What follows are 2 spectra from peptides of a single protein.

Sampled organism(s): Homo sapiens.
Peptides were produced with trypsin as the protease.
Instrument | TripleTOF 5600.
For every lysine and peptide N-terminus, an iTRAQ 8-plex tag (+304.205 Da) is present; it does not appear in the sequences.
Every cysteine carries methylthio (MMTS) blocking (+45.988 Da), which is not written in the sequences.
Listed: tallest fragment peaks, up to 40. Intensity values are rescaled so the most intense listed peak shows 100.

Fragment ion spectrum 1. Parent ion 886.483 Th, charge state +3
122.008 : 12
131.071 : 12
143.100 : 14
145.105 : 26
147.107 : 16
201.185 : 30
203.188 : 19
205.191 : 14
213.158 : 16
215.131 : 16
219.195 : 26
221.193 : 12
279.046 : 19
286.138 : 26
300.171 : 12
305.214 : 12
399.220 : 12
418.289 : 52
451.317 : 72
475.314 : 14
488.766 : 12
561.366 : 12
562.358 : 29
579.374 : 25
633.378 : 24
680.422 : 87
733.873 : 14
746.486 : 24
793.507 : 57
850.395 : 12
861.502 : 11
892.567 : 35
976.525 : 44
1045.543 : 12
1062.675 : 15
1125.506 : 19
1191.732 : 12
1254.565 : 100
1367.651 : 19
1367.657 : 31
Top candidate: LGGTIDDCELVEGLVLTQK (secure)
What each peak is:
b9: 1254.57
y3: 680.42
y1: 451.32
y4: 793.51
b1: 418.29
b7: 976.53
y5: 892.57
y2-NH3: 562.36
int(VEG): 286.14
y2: 579.37
b4: 633.38
int(CE): 279.05
b8: 1125.51
b10: 1367.65
int(LV): 213.16
y7: 1062.68
b2: 475.31
whole tag: 305.21
int(LVEG): 399.22
y2-H2O: 561.37
y8: 1191.73
b6: 861.50

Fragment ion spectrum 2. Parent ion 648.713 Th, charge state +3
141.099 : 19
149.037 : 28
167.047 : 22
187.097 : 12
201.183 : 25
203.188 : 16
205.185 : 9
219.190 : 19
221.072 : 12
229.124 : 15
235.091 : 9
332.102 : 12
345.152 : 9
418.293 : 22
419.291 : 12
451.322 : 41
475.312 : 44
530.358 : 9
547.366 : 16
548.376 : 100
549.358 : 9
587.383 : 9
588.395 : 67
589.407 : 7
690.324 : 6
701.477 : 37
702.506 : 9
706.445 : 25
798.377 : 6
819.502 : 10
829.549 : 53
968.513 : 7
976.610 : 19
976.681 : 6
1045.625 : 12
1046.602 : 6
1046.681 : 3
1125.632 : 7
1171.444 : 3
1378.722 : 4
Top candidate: IGLIQFCLSAPK (secure)
What each peak is:
y2: 548.38
b3: 588.40
b5: 829.55
b2: 475.31
y1: 451.32
b4: 701.48
y4: 706.45
b1: 418.29
b6: 976.61
y2-H2O: 530.36
y6: 968.51
b7: 1125.63

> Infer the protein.
T-complex protein 1 subunit delta (CCT4, P50991).

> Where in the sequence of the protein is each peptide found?
LGGTIDDCELVEGLVLTQK (214-232), IGLIQFCLSAPK (246-257).

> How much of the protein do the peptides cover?
Residue count: 31 covered of 539 total (6%).